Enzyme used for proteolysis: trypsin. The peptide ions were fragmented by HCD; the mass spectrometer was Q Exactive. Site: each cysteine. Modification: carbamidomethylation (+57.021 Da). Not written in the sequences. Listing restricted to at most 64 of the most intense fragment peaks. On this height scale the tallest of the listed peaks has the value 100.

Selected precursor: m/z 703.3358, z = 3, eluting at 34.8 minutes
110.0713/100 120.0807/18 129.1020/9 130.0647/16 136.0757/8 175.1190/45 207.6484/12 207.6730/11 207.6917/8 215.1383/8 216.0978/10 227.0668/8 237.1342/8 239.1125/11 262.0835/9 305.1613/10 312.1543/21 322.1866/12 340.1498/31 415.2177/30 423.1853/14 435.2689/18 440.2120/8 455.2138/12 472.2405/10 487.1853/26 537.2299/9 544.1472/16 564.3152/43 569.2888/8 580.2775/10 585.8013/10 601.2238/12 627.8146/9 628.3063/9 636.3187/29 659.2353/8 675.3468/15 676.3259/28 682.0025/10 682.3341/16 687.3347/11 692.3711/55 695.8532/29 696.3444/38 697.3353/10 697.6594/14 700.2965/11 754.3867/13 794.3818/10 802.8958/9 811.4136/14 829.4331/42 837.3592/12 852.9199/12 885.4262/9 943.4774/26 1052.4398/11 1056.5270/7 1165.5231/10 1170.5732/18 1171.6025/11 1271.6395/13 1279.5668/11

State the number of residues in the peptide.
The peptide is 17 residues long.

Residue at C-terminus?
It is arginine (R).

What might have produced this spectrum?
[-17.0265]-QDIM[+15.9949]NVHTNINHQEIFR, probability 99%

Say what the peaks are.
175.1190 y_1
322.1866 y_2
435.2689 y_3
564.3152 y_4
692.3711 y_5
829.4331 y_6
415.2177 y_6^2
943.4774 y_7
472.2405 y_7^2
585.8013 y_9^2
1271.6395 y_10
636.3187 y_10^2
754.3867 y_12^2
811.4136 y_13^2
227.0668 b_2
340.1498 b_3
487.1853 b_4
601.2238 b_5
700.2965 b_6
837.3592 b_7
1052.4398 b_9
1165.5231 b_10
1279.5668 b_11
305.1613 y_2-17
675.3468 y_5-17
627.8146 y_10-17^2
695.8532 y_11-18^2
696.3444 y_11-17^2
802.8958 y_13-17^2
423.1853 b_4-64
537.2299 b_5-64
312.1543 a_3
682.0025 precursor-64^3
697.3353 precursor-18^3
697.6594 precursor-17^3
216.0978 TN internal
237.1342 VH internal
239.1125 HT internal
262.0835 M[+15.9949]N internal
110.0713 immonium H
120.0807 immonium F
682.3341 precursor-64^3 iso1

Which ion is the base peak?
Assignment for m/z 110.0713: immonium H, i.e. the immonium ion of histidine.